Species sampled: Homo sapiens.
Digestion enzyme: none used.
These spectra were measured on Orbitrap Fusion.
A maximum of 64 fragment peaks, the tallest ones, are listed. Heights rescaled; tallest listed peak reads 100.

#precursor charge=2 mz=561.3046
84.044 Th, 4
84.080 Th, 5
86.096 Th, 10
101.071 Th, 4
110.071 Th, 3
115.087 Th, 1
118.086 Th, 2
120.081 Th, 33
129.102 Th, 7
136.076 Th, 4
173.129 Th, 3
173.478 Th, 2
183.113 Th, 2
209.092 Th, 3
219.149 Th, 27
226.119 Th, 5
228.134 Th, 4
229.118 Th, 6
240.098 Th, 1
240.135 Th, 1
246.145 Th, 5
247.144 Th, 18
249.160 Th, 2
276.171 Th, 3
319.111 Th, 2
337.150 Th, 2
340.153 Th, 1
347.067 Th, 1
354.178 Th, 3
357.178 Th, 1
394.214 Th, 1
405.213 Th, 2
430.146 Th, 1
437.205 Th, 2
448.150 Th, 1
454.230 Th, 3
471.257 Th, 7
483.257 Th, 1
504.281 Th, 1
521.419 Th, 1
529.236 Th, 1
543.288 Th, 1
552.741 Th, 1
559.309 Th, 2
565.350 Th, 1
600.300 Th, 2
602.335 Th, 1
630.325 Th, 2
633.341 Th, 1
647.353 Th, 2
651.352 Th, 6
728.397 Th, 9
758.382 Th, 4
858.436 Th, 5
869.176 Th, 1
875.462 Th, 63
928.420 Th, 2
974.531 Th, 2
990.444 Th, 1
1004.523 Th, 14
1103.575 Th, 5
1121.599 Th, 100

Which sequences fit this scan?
{"FVFKEPQQV": 0.99}

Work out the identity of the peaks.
{"84.044": "imm. E-H2O", "84.080": "imm. K-NH3", "101.071": "imm. Q", "118.086": "y1", "120.081": "imm. F", "219.149": "a2", "226.119": "internal-PQ", "228.134": "y2-H2O", "229.118": "y2-NH3", "246.145": "y2", "247.144": "b2", "276.171": "internal-FK", "354.178": "internal-PQQ", "357.178": "y3-NH3", "394.214": "b3", "405.213": "internal-FKE", "454.230": "y4-NH3", "471.257": "y4", "483.257": "internal-KEPQ", "504.281": "internal-VFKE", "600.300": "y5", "633.341": "b5-H2O", "651.352": "b5", "728.397": "y6", "875.462": "y7", "974.531": "y8", "1004.523": "b8", "1121.599": "parent"}